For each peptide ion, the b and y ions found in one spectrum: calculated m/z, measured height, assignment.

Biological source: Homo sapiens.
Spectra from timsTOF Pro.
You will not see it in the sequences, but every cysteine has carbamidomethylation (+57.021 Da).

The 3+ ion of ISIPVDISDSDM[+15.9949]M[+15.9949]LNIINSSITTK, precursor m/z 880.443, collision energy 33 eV
[248.160]=3977 [y2+] [349.208]=7290 [y3+] [488.787]=10000 [y9++] [510.329]=6143 [b5+] [545.809]=6504 [y10++] [549.324]=4036 [y5+] [625.356]=8135 [b6+] [636.356]=4880 [y6+]
[675.869]=7407 [y12++] [738.440]=3555 [b7+] [749.386]=5601 [y13++] [750.399]=8193 [y7+] [825.472]=2108 [b8+] [863.483]=3313 [y8+] [907.929]=7891 [y16++] [951.445]=3374 [y17++]
[976.567]=1807 [y9+] [1007.987]=3494 [y18++] [1027.531]=1205 [b10+] [1090.610]=2410 [y10+] [1163.561]=4880 [y21++] [1203.694]=4277 [y11+] [1289.593]=3674 [b12+]

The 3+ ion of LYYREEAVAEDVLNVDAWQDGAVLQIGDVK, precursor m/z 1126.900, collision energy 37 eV
[418.230]=9097 [y4+] [531.314]=8433 [y5+] [659.372]=5664 [y6+] [714.878]=6143 [y13++] [719.846]=7593 [b12++] [772.456]=5542 [y7+] [807.910]=10000 [y15++] [925.441]=6387 [b7+]
[940.457]=4458 [b16++] [999.583]=2048 [y10+] [1024.510]=5059 [b8+] [1114.610]=663 [y11+] [1190.558]=6865 [b20++] [1242.669]=3374 [y12+]

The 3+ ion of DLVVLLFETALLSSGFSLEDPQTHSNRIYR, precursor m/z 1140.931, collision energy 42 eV
[427.255]=10000 [b4+] [540.339]=8047 [b5+] [653.423]=6328 [b6+] [800.492]=7344 [b7+] [929.534]=4375 [b8+] [960.472]=8047 [y16++] [1104.046]=7188 [y19++]

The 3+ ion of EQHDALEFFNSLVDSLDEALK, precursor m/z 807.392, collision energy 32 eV
[260.197]=4102 [y2+] [331.234]=2637 [y3+] [460.277]=2468 [y4+] [495.261]=4854 [y9++] [510.194]=3933 [b4+] [551.803]=3975 [y10++] [559.251]=4729 [b9++] [575.304]=2134 [y5+]
[581.231]=2637 [b5+] [616.273]=4226 [b10++] [659.789]=10000 [b11++] [688.388]=4143 [y6+] [694.315]=4436 [b6+] [716.331]=3599 [b12++] [765.865]=7529 [b13++] [775.420]=2551 [y7+]
[823.358]=1381 [b7+] [866.894]=5229 [b15++] [890.447]=1882 [y8+] [970.427]=2930 [b8+] [989.515]=1548 [y9+] [1102.599]=2218 [y10+] [1117.495]=5103 [b9+] [1189.631]=1046 [y11+]
[1231.538]=1799 [b10+] [1303.674]=2468 [y12+]